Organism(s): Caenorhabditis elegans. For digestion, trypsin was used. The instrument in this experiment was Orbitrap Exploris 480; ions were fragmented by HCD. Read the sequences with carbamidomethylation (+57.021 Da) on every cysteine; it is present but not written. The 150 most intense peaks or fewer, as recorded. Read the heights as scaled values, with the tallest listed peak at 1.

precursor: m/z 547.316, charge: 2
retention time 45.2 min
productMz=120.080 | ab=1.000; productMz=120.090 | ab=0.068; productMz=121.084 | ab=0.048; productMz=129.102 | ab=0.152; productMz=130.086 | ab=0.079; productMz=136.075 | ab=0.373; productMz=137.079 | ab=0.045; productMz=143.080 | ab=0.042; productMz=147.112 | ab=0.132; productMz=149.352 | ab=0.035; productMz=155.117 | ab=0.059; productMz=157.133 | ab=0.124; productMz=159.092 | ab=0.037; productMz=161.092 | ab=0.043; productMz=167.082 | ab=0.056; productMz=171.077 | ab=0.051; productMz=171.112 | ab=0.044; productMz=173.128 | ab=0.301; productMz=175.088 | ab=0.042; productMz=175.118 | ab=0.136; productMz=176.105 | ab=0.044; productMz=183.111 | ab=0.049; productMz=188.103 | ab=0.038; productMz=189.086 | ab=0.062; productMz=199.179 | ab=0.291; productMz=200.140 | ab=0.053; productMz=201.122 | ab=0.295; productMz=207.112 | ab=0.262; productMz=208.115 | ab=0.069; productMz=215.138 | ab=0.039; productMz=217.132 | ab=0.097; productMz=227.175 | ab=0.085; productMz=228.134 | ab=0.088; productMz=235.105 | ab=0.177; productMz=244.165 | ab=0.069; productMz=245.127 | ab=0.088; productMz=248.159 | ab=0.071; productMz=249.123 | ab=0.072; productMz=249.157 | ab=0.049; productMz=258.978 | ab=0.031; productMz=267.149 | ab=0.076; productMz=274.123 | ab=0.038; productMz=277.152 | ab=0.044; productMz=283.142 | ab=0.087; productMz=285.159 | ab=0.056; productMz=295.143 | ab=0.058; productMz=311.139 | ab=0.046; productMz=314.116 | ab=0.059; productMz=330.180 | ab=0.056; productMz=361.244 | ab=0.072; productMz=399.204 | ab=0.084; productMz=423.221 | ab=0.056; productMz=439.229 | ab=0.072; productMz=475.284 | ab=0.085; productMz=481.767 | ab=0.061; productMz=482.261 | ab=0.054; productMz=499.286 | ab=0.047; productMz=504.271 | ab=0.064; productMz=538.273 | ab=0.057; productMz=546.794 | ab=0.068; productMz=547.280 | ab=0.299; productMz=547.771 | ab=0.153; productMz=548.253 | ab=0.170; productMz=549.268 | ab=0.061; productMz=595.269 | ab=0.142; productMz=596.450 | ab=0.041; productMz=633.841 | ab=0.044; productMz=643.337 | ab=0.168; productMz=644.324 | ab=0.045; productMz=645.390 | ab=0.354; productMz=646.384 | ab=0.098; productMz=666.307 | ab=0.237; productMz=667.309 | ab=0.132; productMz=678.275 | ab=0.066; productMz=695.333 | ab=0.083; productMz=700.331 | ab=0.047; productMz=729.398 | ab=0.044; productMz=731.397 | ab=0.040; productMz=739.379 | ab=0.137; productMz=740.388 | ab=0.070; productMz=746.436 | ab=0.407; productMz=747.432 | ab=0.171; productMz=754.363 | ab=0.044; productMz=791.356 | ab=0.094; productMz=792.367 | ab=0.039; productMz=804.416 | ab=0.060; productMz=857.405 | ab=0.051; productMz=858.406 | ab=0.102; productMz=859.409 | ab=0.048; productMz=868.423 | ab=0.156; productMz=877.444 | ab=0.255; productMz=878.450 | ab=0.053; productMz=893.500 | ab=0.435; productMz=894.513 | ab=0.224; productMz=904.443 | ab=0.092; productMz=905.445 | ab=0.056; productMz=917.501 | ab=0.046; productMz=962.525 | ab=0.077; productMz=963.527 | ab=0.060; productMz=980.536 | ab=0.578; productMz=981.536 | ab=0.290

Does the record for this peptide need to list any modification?
Negative.

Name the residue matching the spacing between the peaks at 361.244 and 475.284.
Here the gap is 114.040, a match for asparagine (N) with its residue mass of 114.043.

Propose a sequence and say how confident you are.
ISFTGLNLTK, probability 99%

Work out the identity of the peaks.
147.112 y1, 248.159 y2, 361.244 y3, 475.284 y4, 645.390 y6, 746.436 y7, 893.500 y8, 980.536 y9, 201.122 b2, 129.102 y1-H2O, 130.086 y1-NH3, 962.525 y9-H2O, 481.767 y9-H2O++, 482.261 y9-NH3++, 183.111 b2-H2O, 330.180 b3-H2O, 173.128 a2, 171.112 GL internal, 207.112 SF-CO internal, 215.138 LT internal, 228.134 LN internal, 235.105 SF internal, 249.123 FT internal, 120.080 Imm-F, 121.084 Imm-F 13C, 208.115 SF-CO internal 13C, 963.527 y9-H2O 13C, 981.536 y9 13C

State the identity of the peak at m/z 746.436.
At m/z 746.436: y7, corresponding to the last 7 residues (TGLNLTK), charge 1+.

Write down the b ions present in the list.
b2.